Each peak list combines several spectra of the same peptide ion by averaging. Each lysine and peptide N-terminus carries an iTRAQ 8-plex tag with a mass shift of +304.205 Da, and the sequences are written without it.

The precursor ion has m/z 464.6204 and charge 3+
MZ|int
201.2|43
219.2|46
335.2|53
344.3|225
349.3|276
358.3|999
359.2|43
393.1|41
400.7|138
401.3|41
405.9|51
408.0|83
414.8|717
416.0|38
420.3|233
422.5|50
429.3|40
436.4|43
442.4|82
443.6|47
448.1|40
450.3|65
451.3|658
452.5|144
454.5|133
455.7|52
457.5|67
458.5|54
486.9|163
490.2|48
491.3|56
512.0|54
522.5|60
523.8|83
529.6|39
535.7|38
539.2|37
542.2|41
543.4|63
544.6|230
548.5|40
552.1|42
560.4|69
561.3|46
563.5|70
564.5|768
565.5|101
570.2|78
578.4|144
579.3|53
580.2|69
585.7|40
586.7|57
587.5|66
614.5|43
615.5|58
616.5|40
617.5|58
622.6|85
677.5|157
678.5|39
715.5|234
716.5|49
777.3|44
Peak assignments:
451.3,y1 +K
564.5,y2 +L
677.5,y3 +L
408.0,y4++ +H
486.9,y6++ +AS
420.3,b1 +N[Deamidated]
491.3,b2 +A
578.4,b3 +S
715.5,b4 +H
358.3,b4++
414.8,b5++ +L
442.4,y5-H2O++
349.3,b4-H2O++
452.5,y1 13C
565.5,y2 13C
579.3,b3 13C
678.5,y3 13C
716.5,b4 13C
Putative IDs: {"N[Deamidated]ASHLLK": "99%"}
Calculated mass: 1390.8394 Da | Protein: Glyceraldehyde-3-phosphate dehydrogenase GAPB, chloroplastic (GAPB, P25857) | Protein positions: 121-127 | Stretches of unproven order: none

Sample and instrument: Species: Arabidopsis thaliana. Precursors were fragmented using CID. Fragment m/z values are accurate only to about 0.5.